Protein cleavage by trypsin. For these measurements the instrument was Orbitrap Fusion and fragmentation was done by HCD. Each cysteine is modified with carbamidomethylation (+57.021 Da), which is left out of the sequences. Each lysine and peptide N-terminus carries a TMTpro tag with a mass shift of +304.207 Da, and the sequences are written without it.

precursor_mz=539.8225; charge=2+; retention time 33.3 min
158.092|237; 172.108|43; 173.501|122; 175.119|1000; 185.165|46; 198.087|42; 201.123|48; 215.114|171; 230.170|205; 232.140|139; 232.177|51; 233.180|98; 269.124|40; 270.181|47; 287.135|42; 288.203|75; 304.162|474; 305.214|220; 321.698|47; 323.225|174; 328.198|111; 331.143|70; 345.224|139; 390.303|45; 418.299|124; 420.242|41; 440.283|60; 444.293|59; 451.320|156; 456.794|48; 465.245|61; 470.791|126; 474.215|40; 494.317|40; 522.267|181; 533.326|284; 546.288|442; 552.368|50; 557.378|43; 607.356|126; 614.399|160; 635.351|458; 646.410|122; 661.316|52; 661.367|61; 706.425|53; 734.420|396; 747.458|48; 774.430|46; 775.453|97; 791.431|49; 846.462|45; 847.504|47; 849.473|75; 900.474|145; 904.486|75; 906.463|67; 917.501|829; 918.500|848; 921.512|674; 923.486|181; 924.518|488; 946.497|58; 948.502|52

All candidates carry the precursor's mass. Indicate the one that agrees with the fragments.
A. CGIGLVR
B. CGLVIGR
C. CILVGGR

B
Compare the matched b and y ions: 7 for A, 11 for B and 5 for C.

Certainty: 99%
Peak labels: y1 (175.119); b3 (635.351); b4 (734.420); y1-NH3 (158.092); cleaved tag (305.214); b2 (522.267); y2-NH3 (215.114); y6 (614.399); y3 (345.224); y2 (232.140); a3 (607.356); y3-NH3 (328.198); b1 (465.245); y4 (444.293); a4 (706.425); int(GLV) (270.181); b5 (847.504); y5 (557.378)